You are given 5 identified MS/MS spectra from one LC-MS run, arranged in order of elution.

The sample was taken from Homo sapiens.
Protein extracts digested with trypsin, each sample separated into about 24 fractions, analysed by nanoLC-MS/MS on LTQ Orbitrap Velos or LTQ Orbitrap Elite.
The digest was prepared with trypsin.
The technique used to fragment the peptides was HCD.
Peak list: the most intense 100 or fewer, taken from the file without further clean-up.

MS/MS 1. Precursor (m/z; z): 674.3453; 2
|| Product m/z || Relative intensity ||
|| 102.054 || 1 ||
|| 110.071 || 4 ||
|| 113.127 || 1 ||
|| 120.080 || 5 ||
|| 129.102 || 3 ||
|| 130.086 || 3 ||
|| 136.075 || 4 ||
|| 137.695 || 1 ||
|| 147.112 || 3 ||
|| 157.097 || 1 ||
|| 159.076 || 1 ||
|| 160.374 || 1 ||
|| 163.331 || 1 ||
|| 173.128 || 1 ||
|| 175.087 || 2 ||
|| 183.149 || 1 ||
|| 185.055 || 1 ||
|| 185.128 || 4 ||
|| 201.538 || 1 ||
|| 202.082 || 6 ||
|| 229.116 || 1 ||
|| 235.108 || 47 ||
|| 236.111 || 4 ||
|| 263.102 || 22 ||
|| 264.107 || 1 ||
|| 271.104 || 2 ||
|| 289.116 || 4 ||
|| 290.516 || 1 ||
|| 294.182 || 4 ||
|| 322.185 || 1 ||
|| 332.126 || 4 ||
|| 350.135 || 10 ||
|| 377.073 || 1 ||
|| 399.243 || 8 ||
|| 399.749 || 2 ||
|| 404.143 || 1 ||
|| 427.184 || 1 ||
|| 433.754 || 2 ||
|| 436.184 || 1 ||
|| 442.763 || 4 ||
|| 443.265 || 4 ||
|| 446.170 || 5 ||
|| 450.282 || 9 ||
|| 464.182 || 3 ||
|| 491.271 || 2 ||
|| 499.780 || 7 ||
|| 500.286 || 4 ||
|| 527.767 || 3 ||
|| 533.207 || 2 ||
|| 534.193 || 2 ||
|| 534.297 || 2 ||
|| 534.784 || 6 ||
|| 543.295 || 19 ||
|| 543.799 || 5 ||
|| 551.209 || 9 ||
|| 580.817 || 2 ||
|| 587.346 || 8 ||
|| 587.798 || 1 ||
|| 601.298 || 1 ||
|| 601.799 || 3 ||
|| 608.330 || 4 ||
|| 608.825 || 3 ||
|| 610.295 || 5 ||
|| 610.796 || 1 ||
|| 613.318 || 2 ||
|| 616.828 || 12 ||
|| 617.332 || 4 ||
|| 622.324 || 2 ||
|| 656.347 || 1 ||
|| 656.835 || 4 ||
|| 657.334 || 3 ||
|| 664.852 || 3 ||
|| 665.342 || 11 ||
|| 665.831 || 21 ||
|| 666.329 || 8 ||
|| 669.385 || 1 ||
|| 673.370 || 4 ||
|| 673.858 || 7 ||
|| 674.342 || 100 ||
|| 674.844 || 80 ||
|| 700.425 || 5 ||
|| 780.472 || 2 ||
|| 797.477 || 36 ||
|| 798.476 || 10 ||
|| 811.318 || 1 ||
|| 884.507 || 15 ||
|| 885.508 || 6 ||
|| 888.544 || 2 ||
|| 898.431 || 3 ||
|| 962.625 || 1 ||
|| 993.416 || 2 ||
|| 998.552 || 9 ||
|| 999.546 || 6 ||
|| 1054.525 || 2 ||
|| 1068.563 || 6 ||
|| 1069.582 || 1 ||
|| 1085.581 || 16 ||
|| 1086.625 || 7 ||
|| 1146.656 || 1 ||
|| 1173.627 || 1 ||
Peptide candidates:
1) DFSNSPLHRFK, 99%
Modifications: none | Calculated mass: 1346.6731 Da | Neutral mass: 1346.676 Da
Peak identities: prec^2 = 674.342 | prec^2 M+1 = 674.844 | a2 = 235.108 | y6 = 797.477 | b2 = 263.102 | prec-NH3^2 = 665.831 | y9^2 = 543.295 | y9 = 1085.581 | y7 = 884.507 | y10^2 = 616.828 | prec-H2O^2 = 665.342 | y6 M+1 = 798.476 | b3 = 350.135 | y8 = 998.552 | b5 = 551.209 | y3 = 450.282 | prec-NH3^2 M+1 = 666.329 | y6^2 = 399.243 | y4 = 587.346 | y8^2 = 499.780 | internal SN = 202.082 | y7 M+1 = 885.508 | y9-NH3^2 = 534.784 | y9-NH3 = 1068.563 | y9^2 M+1 = 543.799 | y5 = 700.425 | b4-H2O = 446.170 | imm. F = 120.080 | y10^2 M+1 = 617.332 | a2 M+1 = 236.111 | y7^2 = 442.763 | y2 = 294.182 | y7^2 M+1 = 443.265 | internal SNS = 289.116 | imm. H = 110.071 | b3-H2O = 332.126 | y1-H2O = 129.102 | y1-NH3 = 130.086 | b4 = 464.182 | y1 = 147.112 | b5-H2O = 533.207 | y7-H2O^2 = 433.754 | internal SNS-H2O = 271.104 | y8-NH3^2 = 491.271 | y9-H2O^2 = 534.297 | b10^2 = 601.298 | a4 = 436.184 | b2 M+1 = 264.107

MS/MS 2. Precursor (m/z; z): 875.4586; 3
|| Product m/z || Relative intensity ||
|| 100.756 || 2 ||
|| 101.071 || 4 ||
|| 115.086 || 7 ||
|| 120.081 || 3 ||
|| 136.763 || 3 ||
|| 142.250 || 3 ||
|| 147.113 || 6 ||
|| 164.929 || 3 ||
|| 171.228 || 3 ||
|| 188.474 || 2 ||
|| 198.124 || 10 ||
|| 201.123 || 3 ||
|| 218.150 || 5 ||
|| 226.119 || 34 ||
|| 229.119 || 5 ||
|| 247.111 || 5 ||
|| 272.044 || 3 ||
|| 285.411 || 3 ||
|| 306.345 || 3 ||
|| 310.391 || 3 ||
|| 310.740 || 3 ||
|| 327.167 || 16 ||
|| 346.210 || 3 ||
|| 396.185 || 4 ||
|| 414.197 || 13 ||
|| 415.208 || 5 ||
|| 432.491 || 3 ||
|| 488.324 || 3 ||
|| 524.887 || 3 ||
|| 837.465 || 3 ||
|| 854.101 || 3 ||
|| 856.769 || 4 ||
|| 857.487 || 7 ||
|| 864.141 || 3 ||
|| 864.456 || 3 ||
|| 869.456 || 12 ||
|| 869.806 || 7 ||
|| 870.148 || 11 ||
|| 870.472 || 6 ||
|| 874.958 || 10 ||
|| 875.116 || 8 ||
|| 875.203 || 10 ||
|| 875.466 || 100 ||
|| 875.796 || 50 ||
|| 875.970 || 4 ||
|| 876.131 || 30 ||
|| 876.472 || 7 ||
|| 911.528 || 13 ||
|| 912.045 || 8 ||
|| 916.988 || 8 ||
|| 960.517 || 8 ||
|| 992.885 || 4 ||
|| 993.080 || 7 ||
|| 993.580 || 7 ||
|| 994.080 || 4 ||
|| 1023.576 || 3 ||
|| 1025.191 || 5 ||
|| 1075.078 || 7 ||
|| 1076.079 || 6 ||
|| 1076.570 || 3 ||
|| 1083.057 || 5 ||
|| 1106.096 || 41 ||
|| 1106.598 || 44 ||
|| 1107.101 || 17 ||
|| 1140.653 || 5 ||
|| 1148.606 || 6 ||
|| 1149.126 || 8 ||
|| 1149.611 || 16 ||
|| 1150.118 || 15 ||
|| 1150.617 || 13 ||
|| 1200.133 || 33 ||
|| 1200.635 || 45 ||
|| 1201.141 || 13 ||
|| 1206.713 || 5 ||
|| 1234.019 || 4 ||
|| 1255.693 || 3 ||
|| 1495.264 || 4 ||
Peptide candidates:
1) PQTSPEYGQGINPISRLAQIQQAK, 90%
Modifications: none | Calculated mass: 2623.3718 Da | Neutral mass: 2623.354 Da
Peak identities: prec^3 = 875.466 | prec^3 M+1 = 875.796 | y22^2 M+1 = 1200.635 | y20^2 M+1 = 1106.598 | y20^2 = 1106.096 | b2 = 226.119 | y22^2 = 1200.133 | prec^3 M+2 = 876.131 | y20^2 M+2 = 1107.101 | y21^2 = 1149.611 | b3 = 327.167 | y21^2 M+1 = 1150.118 | y22^2 M+2 = 1201.141 | b4 = 414.197 | y21^2 M+2 = 1150.617 | y17^2 = 911.528 | prec-H2O^3 = 869.456 | a2 = 198.124 | prec^3 M+3 = 876.472 | y1 = 147.113 | y2 = 218.150 | imm. Q = 101.071 | b4-H2O = 396.185 | y3 = 346.210 | y2-NH3 = 201.123

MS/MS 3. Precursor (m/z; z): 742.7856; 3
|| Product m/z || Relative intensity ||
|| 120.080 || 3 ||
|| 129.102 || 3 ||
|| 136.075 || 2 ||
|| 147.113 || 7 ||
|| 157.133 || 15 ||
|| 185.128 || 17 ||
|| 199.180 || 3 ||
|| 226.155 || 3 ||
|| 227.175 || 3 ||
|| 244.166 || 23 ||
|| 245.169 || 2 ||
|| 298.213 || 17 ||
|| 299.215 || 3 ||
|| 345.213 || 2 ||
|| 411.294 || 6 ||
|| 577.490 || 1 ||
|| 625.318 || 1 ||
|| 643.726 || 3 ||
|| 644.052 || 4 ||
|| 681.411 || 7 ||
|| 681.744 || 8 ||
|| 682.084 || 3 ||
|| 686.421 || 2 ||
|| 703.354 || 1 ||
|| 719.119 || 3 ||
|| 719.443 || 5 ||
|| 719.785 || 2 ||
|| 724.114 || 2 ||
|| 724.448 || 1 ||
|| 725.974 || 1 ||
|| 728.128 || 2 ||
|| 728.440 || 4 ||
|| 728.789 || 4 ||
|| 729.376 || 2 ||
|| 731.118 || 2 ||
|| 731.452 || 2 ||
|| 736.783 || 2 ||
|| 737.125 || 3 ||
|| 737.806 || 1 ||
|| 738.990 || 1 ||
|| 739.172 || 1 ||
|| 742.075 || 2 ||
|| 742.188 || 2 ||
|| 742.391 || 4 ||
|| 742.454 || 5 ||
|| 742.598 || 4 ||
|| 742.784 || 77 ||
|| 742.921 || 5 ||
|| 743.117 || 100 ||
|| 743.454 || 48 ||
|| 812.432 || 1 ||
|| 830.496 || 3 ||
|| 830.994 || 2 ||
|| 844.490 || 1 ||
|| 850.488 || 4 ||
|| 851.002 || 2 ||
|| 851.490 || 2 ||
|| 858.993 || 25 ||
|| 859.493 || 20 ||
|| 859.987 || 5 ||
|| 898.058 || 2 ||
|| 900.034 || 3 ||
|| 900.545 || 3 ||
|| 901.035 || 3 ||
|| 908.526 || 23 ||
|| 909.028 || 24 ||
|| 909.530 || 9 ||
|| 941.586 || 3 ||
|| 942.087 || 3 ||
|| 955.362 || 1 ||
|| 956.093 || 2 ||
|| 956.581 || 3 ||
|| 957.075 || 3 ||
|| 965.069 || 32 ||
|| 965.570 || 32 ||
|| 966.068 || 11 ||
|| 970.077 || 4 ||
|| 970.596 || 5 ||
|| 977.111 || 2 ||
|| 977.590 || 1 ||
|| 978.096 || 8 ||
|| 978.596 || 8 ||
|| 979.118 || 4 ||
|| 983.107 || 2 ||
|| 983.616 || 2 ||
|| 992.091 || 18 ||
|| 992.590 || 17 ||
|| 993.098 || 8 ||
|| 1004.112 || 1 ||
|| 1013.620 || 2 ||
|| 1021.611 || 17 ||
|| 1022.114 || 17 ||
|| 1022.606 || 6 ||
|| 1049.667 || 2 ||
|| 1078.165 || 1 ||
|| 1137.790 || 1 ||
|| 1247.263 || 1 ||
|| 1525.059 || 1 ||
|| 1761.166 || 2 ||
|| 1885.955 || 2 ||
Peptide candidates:
1) ALILVGGYGTRLRPLTLSTPK, 99%
Modifications: none | Calculated mass: 2225.3260 Da | Neutral mass: 2225.335 Da
Peak identities: prec^3 M+1 = 743.117 | prec^3 = 742.784 | prec^3 M+2 = 743.454 | y18^2 = 965.069 | y18^2 M+1 = 965.570 | y16^2 = 858.993 | y17^2 M+1 = 909.028 | y17^2 = 908.526 | y2 = 244.166 | y16^2 M+1 = 859.493 | b19^2 = 992.091 | y19^2 M+1 = 1022.114 | b19^2 M+1 = 992.590 | y19^2 = 1021.611 | b3 = 298.213 | b2 = 185.128 | a2 = 157.133 | y18^2 M+2 = 966.068 | y17^2 M+2 = 909.530 | b19^2 M+2 = 993.098 | y19^3 M+1 = 681.744 | y1 = 147.113 | y19^3 = 681.411 | b4 = 411.294 | y16^2 M+2 = 859.987 | y2-H2O = 226.155 | internal LI = 227.175 | y19^3 M+2 = 682.084 | b3 M+1 = 299.215 | internal LI-CO = 199.180 | y1-H2O = 129.102 | prec-H2O^3 = 736.783 | y2 M+1 = 245.169 | imm. Y = 136.075 | y3 = 345.213 | b17^2 = 898.058 | b9 = 844.490

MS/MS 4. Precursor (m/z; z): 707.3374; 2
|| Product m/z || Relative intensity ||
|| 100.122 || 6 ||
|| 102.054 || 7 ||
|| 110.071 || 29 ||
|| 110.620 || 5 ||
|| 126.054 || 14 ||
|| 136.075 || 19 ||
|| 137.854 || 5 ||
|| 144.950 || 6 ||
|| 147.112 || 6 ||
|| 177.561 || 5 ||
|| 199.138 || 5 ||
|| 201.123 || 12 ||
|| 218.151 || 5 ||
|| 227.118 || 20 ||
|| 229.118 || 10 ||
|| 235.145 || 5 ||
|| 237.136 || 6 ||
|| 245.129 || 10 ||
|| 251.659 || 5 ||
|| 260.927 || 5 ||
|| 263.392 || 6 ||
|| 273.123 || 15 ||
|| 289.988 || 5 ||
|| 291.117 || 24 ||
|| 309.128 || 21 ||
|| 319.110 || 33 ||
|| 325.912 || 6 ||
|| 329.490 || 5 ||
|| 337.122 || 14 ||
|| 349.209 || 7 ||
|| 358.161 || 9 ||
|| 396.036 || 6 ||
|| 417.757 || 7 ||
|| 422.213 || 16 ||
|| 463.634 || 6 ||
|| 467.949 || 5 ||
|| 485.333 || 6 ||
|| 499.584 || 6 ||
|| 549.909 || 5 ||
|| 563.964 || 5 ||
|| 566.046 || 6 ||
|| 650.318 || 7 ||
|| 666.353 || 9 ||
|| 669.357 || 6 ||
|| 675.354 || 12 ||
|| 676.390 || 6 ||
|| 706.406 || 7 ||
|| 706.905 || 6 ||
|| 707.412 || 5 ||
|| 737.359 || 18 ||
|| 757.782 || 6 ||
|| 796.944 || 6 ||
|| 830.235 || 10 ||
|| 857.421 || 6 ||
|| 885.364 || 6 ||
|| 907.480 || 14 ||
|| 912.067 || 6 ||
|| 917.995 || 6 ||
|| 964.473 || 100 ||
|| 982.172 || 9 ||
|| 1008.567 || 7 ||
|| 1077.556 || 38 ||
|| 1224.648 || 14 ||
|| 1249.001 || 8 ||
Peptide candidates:
1) (+42.01)-M(+15.99)FIGGLSWDTTK, 99%
Modifications: acetylation on the N-terminus and oxidation on M1 | Calculated mass: 1412.6646 Da | Neutral mass: 1412.660 Da
Peak identities: y9 = 964.473 | y10 = 1077.556 | b2-H2O = 319.110 | a2 = 309.128 | y6 = 737.359 | a3 = 422.213 | b2-CH4SO = 273.123 | b2 = 337.122 | y11 = 1224.648 | y5 = 650.318 | y3 = 349.209 | y1 = 147.112

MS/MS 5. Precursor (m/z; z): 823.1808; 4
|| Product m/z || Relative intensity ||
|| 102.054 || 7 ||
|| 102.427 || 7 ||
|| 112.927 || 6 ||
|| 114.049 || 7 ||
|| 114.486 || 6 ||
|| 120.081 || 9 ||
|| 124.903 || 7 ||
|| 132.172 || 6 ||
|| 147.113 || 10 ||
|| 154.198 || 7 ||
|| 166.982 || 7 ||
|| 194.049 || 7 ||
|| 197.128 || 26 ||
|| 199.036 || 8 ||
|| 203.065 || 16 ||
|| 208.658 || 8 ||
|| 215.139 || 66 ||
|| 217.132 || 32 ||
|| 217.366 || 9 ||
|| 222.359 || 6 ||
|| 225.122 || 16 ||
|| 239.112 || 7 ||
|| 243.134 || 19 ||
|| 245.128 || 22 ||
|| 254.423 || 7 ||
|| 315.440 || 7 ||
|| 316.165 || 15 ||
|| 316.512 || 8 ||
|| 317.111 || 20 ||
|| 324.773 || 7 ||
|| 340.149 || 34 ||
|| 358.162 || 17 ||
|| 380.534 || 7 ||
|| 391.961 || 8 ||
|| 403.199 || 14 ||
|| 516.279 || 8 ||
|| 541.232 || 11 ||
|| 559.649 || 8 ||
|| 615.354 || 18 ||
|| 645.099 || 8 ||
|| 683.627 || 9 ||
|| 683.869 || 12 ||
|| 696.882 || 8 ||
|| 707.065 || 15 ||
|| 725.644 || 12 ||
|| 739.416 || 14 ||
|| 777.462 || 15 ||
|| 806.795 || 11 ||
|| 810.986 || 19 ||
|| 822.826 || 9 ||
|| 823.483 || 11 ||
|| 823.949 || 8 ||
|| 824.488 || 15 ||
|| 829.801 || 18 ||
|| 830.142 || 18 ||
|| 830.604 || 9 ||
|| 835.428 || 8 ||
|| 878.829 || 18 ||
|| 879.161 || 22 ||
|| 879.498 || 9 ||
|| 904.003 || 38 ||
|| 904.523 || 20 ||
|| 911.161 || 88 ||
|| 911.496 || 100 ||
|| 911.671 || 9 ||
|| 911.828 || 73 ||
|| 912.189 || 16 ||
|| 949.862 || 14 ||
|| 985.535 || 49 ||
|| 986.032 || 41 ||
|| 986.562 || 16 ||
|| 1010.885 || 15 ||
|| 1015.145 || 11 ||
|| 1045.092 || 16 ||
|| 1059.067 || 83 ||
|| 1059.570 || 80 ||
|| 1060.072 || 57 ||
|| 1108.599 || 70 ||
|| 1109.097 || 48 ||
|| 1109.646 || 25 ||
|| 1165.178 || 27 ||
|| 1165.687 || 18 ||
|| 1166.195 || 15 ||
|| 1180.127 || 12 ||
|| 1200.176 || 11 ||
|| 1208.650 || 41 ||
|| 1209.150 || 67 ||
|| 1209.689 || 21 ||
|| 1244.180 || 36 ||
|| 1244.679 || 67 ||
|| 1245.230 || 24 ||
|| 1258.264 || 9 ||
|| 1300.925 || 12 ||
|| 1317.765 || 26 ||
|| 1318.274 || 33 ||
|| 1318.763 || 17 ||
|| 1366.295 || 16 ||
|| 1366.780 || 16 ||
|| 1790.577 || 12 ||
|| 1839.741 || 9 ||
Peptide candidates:
1) ELDSNPFASLVFYWEPLNRQVRVEGPVK, 90%
Modifications: none | Calculated mass: 3288.6931 Da | Neutral mass: 3288.694 Da
Peak identities: y23^3 M+1 = 911.496 | y23^3 = 911.161 | y17^2 = 1059.067 | y17^2 M+1 = 1059.570 | y23^3 M+2 = 911.828 | y18^2 = 1108.599 | y21^2 M+1 = 1244.679 | y20^2 M+1 = 1209.150 | a2 = 215.139 | y17^2 M+2 = 1060.072 | y16^2 = 985.535 | y18^2 M+1 = 1109.097 | y20^2 = 1208.650 | y16^2 M+1 = 986.032 | y15^2 = 904.003 | y21^2 = 1244.180 | b3-H2O = 340.149 | internal PF-CO = 217.132 | internal PV = 197.128 | internal PF = 245.128 | internal DSN = 317.111 | b2 = 243.134 | internal PFASLV = 615.354 | b3 = 358.162 | b2-H2O = 225.122 | internal DS = 203.065 | internal PFA = 316.165 | internal PFAS = 403.199 | y1 = 147.113 | imm. F = 120.081 | internal PFASL = 516.279 | a1 = 102.054